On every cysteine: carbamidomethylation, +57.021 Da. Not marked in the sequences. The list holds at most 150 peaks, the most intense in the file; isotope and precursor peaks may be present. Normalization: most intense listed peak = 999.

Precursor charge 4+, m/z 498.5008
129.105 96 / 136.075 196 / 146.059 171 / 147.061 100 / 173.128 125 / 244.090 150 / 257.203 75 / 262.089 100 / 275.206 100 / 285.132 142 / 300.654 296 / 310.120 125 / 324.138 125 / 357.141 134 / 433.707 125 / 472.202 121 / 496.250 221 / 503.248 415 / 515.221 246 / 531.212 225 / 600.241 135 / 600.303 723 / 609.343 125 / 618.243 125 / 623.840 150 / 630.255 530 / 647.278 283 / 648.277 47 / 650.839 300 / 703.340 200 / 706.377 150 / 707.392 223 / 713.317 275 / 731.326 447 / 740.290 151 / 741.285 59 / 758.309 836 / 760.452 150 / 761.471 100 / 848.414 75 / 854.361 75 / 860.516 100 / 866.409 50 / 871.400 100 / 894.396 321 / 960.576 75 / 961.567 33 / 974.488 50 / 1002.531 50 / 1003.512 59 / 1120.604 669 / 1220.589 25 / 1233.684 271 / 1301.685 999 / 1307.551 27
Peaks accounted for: y2 = 275.206; b2 = 285.132; b4 = 515.221; b5 = 630.255; b6-H2O = 740.290; b6 = 758.309; y6 = 760.452; b7-NH3 = 854.361; b7 = 871.400; y8 = 960.576; y9 = 1120.604; y10 = 1233.684
Sequence: HFTEDQLCTVEDIKKK
ID confidence: very high
Explained intensity: 30%; Bonds covered: 8 of 15; Protein's organism: Sus scrofa

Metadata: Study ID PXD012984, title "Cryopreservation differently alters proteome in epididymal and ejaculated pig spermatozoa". Sample: Sus scrofa domesticus. The digest was prepared with trypsin. MS used: TripleTOF 5600.